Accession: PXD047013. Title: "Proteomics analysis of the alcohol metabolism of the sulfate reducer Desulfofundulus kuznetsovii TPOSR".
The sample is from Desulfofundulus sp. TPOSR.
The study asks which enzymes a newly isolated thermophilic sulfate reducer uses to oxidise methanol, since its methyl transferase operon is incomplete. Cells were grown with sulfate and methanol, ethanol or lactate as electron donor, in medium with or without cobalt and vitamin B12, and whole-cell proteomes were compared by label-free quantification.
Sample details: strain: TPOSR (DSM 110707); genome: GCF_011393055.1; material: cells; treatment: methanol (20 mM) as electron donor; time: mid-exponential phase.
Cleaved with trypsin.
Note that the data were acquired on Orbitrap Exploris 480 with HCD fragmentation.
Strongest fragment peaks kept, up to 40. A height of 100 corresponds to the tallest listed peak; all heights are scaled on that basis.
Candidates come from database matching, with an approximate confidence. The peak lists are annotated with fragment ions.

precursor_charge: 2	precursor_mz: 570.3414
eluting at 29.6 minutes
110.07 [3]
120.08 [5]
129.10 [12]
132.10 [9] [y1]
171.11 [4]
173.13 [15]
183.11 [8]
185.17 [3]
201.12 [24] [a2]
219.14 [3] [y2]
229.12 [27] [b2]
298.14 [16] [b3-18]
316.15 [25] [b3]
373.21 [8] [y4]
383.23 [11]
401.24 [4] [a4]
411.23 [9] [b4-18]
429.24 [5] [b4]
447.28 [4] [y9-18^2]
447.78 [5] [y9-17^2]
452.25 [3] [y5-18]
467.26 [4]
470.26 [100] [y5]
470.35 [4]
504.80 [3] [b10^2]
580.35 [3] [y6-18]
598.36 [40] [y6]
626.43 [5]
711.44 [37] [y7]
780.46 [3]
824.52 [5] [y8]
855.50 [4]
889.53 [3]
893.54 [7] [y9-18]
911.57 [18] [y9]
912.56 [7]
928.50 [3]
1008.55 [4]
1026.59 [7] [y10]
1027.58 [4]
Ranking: {"LDSLIKPPGSL": "99%"}
Backbone bonds with an ion: 9 of 10
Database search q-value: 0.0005
Measured neutral mass: 1138.668 Da
Order taken from the database: P8-G9